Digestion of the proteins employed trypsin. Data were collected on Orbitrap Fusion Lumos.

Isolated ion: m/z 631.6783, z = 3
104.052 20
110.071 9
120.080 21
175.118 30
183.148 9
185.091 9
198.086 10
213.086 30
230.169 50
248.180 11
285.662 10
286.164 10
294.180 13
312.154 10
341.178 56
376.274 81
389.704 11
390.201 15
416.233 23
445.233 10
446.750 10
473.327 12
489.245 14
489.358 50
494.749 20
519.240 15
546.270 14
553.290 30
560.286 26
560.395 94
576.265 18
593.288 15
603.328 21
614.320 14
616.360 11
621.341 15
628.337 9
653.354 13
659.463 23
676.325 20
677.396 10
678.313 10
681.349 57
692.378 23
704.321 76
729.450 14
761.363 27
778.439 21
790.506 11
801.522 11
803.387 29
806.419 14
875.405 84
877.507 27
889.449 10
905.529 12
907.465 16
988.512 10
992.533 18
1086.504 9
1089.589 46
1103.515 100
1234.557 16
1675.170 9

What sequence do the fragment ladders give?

Neutral precursor mass: 1892.013 Da, from m/z 631.6783 at charge 3+.

The y series is read from the C-terminus and starts from water plus a proton (19.018):
y1 376.274: +357.256 = K(+229.16)
y2 489.358: +113.084 = L/I
y3 560.395: +71.037 = A
y4 659.463: +99.068 = V
y5 790.506: +131.043 = M
y6 905.529: +115.023 = D
What is left from the last y ion to MH+: 987.49 = an unassigned stretch

Here is the b series, read from the N-terminus and starting from a proton (1.007):
b(n) 761.363: +760.356 = an unassigned stretch
b(n) 875.405: +114.042 = N
b(n) 1103.515: +228.110 = possibly D + L/I, or E + V, or M + P
b(n) 1234.557: +131.042 = M

The complement of y 905.529 lies 113.09 from b 875.405: L/I

What the steps support is [760.356]NLDMVALK(+229.16); they leave the rest open. L is written for L/I.

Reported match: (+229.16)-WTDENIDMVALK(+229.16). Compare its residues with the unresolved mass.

Gap 760.356 -> (+229.16)-WTDE (760.359)
Total: 1892.012 Da calculated, 1892.013 Da from the precursor.

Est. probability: 99%
Peak annotations:
b7: 1103.515
y3: 560.395
b5: 875.405
y1: 376.274
cleaved tag: 230.169
y2: 489.358
b4: 761.363
y4: 659.463
imm. M: 104.052
b8: 1234.557
y6: 905.529
y5: 790.506